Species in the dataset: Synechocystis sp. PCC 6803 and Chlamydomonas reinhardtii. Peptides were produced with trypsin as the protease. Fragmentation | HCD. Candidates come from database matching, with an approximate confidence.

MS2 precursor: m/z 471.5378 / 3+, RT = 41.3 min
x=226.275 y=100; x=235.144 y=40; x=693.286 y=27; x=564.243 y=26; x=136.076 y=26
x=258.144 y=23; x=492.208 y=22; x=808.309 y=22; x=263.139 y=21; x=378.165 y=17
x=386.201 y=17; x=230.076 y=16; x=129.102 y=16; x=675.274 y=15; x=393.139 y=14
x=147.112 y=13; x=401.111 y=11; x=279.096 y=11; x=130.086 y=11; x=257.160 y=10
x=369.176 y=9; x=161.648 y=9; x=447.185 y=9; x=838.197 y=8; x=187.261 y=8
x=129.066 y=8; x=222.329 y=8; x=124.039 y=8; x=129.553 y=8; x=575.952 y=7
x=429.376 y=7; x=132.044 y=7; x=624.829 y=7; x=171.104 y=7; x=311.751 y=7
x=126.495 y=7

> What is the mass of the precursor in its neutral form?
It comes to 1411.592 Da, via (m/z − 1.00728) × 3.

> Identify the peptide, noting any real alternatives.
* VYDNLDEC[+57.0215]EQK | 99%

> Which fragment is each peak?
m/z 147.112: y1
m/z 564.243: y4
m/z 693.286: y5
m/z 808.309: y6
m/z 263.139: b2
m/z 378.165: b3
m/z 492.208: b4
m/z 129.102: y1-H2O
m/z 130.086: y1-NH3
m/z 257.160: y2-H2O
m/z 258.144: y2-NH3
m/z 386.201: y3-H2O
m/z 675.274: y5-H2O
m/z 235.144: a2
m/z 230.076: internal-DN
m/z 279.096: internal-YD
m/z 393.139: internal-YDN
m/z 136.076: immonium Y

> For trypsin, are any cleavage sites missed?
None were missed.

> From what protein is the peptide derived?
Uncharacterized protein (CHLRE_01g004450v5, A0A2K3E4Y0, Chlamydomonas reinhardtii), residues 148 to 158.